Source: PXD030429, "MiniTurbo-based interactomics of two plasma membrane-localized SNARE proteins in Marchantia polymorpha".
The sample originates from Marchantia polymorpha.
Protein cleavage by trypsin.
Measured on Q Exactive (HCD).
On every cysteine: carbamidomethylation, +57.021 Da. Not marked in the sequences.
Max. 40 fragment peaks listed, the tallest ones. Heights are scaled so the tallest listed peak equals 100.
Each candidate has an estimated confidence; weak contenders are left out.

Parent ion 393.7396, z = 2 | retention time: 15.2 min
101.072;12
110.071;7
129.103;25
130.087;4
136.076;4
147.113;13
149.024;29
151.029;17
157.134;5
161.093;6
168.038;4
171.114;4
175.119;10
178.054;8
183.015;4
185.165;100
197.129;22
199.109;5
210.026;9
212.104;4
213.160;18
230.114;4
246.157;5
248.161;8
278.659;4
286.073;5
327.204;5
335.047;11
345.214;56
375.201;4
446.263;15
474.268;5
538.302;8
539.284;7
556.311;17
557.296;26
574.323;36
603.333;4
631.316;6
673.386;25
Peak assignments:
y1 147.113
y2 248.161
y3 345.214
y4 446.263
y5 574.323
y6 673.386
b2 213.160
y1-H2O 129.103
y1-NH3 130.087
y3-H2O 327.204
y5-H2O 556.311
y5-NH3 557.296
y5-H2O^2 278.659
a2 185.165
internal-TP-CO 171.114
internal-TP 199.109
internal-QT-H2O 212.104
internal-QT 230.114
imm. Q 101.072
Peptide call: LVQTPTK
ID confidence: firm
Formula: C35H63N9O11; Theoretical neutral mass: 785.4647 Da; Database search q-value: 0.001; Measured neutral mass: 785.465 Da; Order not fixed by the main ion series: none